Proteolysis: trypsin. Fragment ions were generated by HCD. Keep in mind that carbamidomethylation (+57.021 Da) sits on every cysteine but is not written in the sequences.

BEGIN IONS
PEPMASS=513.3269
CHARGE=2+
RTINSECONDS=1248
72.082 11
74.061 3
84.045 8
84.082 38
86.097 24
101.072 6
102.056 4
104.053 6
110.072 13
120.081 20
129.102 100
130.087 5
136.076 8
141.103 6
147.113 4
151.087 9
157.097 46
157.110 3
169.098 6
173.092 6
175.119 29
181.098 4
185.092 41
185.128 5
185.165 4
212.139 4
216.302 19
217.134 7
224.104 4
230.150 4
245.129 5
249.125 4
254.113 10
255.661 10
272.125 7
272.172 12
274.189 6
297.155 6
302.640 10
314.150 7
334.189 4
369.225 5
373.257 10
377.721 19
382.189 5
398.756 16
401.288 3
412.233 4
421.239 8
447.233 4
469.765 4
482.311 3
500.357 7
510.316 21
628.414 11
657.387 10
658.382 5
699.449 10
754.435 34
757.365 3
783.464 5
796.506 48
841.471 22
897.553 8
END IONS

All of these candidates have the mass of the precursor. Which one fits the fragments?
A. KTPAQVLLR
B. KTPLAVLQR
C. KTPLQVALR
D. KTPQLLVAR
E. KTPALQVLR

Answer: A
The b and y ion matches total 9 for A, 6 for B, 6 for C, 6 for D and 7 for E.

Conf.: 0.99
Annotated peaks:
y1	175.119
y3	401.288
y4	500.357
y5	628.414
y6	699.449
y7	796.506
y7++	398.756
y8	897.553
b2	230.150
y1-H2O	157.110
b2-H2O	212.139
internal-PAQ	297.155
Imm-V	72.082
Imm-T	74.061
Imm-Q-NH3	84.045
Imm-K-NH3	84.082
Imm-L/I	86.097
Imm-Q	101.072
Another precursor seems to contribute: SPSPFHVVR, 2+, precursor 513.28. Ions: b2 185.092, b3 272.125, y2 274.189, y3 373.257, y4 510.316, y5 657.387, y6 754.435, y7 841.471